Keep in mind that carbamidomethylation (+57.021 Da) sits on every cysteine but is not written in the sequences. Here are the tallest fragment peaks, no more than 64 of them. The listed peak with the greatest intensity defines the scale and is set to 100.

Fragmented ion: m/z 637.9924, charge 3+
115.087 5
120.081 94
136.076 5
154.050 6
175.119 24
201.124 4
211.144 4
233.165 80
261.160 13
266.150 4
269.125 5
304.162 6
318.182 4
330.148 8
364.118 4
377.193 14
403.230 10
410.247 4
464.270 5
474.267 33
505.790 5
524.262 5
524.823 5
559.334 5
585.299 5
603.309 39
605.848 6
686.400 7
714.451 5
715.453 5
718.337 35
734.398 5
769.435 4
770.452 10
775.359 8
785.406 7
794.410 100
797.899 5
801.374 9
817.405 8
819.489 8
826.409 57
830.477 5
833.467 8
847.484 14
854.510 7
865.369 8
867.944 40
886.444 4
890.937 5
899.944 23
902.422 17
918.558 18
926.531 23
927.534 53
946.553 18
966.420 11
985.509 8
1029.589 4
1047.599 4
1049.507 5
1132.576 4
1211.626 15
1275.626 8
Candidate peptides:
1) LFGYRPLVTM(+15.99)DEAVER	99%
Elemental formula: C85H134N22O26S
Share of listed intensity explained: 77%
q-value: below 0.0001
From protein: Sterol-4-alpha-carboxylate 3-dehydrogenase, decarboxylating (Nsdhl, Q9R1J0)
Protein positions: 335-350
Order not shown by the fragments: Y4-R5
Marked peaks: {"120.081": "imm(F)", "136.076": "imm(Y)", "175.119": "y1", "201.124": "VT internal", "211.144": "PL internal", "233.165": "a2", "261.160": "b2", "304.162": "y2", "318.182": "b3", "364.118": "TM(+15.99)D internal", "377.193": "GYR internal", "403.230": "y3", "474.267": "y4", "524.262": "FGYR internal", "585.299": "y5-H2O", "603.309": "y5", "718.337": "y6", "734.398": "b6", "794.410": "y14-CH4SO++", "797.899": "y13++", "801.374": "y7-CH4SO", "817.405": "y14-H2O++", "819.489": "a7", "826.409": "y14++", "847.484": "b7", "865.369": "y7", "867.944": "y15-CH4SO++", "890.937": "y15-H2O++", "899.944": "y15++", "902.422": "y8-CH4SO", "918.558": "a8", "946.553": "b8", "966.420": "y8", "1029.589": "b9-H2O", "1047.599": "b9", "1211.626": "y11-CH4SO", "1275.626": "y11"}

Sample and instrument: Sample species: Mus musculus. Conditions of this sample: strain: NIH3T3; material: cell lysate; extract: biotinylated 20(S)-hydroxycholesterol probe pulldown. Digestion enzyme: trypsin. Fragmented by HCD.